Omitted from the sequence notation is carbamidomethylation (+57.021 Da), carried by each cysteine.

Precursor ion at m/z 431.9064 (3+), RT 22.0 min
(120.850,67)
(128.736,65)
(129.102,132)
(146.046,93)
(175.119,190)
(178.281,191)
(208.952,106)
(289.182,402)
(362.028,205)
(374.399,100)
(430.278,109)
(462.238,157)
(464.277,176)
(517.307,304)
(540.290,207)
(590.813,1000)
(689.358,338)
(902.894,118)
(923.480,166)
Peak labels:
- 590.813: y11++
- 689.358: y7+
- 517.307: y5+
- 540.290: y10++
- 175.119: y1+
- 462.238: y9++
- 430.278: y4+
Peptide call: ITRPHGN[+0.9840]SGVVR
Probability: 95%
Modifications: deamidation on N7; Monoisotopic mass: 1292.6949 Da; Observed mass: 1292.697 Da; Stretches of unproven order: P4-H5, G6-N7, G9-V11

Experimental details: Cleaved with trypsin. Instrument of acquisition: Orbitrap Fusion Lumos.